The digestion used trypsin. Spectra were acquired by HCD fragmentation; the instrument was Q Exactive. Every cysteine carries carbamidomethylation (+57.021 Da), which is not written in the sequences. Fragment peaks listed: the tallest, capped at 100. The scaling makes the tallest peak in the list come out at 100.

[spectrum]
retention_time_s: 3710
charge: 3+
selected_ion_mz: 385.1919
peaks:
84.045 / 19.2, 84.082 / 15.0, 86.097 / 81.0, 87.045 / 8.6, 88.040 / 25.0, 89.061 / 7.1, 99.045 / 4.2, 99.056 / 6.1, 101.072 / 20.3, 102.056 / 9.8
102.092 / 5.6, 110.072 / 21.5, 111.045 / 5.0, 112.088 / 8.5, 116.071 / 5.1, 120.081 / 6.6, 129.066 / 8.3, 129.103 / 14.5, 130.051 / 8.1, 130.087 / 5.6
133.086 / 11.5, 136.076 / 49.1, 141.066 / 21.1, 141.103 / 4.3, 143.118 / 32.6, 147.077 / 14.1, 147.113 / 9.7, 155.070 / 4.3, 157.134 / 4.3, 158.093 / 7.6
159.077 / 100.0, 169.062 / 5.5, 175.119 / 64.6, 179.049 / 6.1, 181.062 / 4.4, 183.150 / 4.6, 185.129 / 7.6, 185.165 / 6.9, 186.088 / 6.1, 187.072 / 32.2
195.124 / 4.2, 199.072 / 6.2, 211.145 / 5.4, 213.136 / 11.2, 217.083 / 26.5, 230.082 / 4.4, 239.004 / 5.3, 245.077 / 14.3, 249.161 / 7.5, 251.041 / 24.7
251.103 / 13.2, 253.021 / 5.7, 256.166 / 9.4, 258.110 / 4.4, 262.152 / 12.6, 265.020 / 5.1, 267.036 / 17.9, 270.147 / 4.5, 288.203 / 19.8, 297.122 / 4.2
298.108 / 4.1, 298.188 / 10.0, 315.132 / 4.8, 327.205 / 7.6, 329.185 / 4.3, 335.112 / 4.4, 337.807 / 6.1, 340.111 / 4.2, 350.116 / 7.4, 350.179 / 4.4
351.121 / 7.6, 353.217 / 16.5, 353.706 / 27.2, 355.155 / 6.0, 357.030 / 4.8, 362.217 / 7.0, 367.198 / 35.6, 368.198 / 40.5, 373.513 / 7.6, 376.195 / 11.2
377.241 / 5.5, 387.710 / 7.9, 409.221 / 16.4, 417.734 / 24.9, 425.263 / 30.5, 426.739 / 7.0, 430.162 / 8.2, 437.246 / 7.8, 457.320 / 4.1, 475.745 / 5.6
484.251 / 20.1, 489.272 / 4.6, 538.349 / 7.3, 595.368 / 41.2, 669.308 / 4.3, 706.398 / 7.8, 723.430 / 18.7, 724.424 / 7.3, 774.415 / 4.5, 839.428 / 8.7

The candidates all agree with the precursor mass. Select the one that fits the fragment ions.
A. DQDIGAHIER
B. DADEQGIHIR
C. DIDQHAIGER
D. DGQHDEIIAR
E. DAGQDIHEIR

(B)
Tally of matched b and y ions: 1 for A, 12 for B, 1 for C, 1 for D and 4 for E.

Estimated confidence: confident, 99%
Peak identities: 84.045: Imm-E-H2O, 86.097: Imm-L/I, 88.040: a1+, 101.072: Imm-Q, 102.056: Imm-E, 110.072: Imm-H, 112.088: Imm-R-NH3, 158.093: y1-NH3+, 159.077: a2+, 169.062: b2-H2O+, 175.119: y1+, 186.088: internal-QG, 187.072: b2+, 213.136: y3++, 217.083: internal-DE-CO, 245.077: internal-DE, 258.110: internal-EQ, 288.203: y2+, 297.122: internal-EQG-H2O, 298.188: y5++, 315.132: internal-EQG, 353.706: y6-NH3++, 362.217: y6++, 417.734: y7-H2O++, 425.263: y3+, 426.739: y7++, 484.251: y8++, 538.349: y4+, 595.368: y5+, 706.398: y6-NH3+, 723.430: y6+